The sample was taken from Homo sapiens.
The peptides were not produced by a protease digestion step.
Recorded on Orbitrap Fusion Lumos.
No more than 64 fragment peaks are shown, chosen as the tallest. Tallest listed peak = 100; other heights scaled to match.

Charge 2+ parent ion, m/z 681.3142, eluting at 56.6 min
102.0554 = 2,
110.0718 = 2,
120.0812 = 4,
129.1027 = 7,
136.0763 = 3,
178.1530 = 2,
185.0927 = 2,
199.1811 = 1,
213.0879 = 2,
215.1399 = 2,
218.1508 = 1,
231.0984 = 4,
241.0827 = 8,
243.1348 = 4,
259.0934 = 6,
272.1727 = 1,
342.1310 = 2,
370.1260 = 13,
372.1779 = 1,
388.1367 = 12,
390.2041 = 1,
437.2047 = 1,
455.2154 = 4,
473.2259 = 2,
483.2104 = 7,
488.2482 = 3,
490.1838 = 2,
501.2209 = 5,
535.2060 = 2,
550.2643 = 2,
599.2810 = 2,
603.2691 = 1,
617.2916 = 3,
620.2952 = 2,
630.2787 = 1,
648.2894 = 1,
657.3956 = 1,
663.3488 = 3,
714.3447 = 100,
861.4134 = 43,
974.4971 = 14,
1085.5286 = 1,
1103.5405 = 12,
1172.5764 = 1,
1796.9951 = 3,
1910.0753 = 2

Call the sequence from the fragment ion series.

The precursor's neutral mass is 1360.614 Da, given m/z 681.3142 and charge 2+.

Here is the y series, read from the C-terminus and starting from water plus a proton (19.018):
y2 272.1727: +253.1549 = possibly P + R
y4 488.2482: +216.0755 = possibly C + L/I, or D + T, or E + S
y5 617.2916: +129.0434 = E
y6 714.3447: +97.0531 = P
y7 861.4134: +147.0687 = F
y8 974.4971: +113.0837 = L/I
y9 1103.5405: +129.0434 = E
The last y ion falls 258.08 short of MH+, which corresponds to possibly E + E

We read the b series from the N-terminus, starting from a proton (1.007):
b2 259.0934: +258.0861 = possibly E + E
b3 388.1367: +129.0433 = E
b4 501.2209: +113.0842 = L/I
b5 648.2894: +147.0685 = F

These singly charged ions give only part of the sequence: (258.0861 Da)ELFPE(216.0755 Da)(253.1549 Da). L = Leu or Ile.

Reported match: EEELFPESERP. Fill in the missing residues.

258.0861 Da is EE, whose residues add up to 258.085.
216.0755 Da is SE, whose residues add up to 216.075.
253.1549 Da is RP, whose residues add up to 253.154.
Its calculated mass is 1360.615 Da, and the precursor gives 1360.614.

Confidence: very high
Fragment assignments:
m/z 102.0554: a1
m/z 120.0812: Imm-F
m/z 215.1399: EL-CO internal
m/z 231.0984: a2
m/z 241.0827: b2-H2O
m/z 243.1348: EL internal
m/z 259.0934: b2
m/z 272.1727: y2
m/z 370.1260: b3-H2O
m/z 372.1779: EEL internal
m/z 388.1367: b3
m/z 390.2041: ELF internal
m/z 473.2259: a4
m/z 483.2104: b4-H2O
m/z 488.2482: y4
m/z 501.2209: b4
m/z 599.2810: y5-H2O
m/z 617.2916: y5
m/z 620.2952: a5
m/z 630.2787: b5-H2O
m/z 648.2894: b5
m/z 714.3447: y6
m/z 861.4134: y7
m/z 974.4971: y8
m/z 1085.5286: y9-H2O
m/z 1103.5405: y9